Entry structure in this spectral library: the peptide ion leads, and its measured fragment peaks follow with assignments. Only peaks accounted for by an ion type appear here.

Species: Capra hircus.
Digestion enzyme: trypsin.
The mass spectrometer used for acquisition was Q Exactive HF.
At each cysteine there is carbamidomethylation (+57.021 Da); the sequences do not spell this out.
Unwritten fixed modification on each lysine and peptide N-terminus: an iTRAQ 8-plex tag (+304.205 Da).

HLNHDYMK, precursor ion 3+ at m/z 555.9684
110.071 100 immonium H
136.076 6 immonium Y
221.638 17 b1++
305.208 15 intact tag
335.202 10 b3++
395.218 8 b4-NH3++
403.731 9 b4++
414.274 15 a1
442.266 52 b1
451.314 26 y1
452.730 14 b5-NH3++
461.244 34 b5++
582.354 8 y2
669.397 18 b3
745.423 12 y3
860.443 6 y4
Confidence: 0.99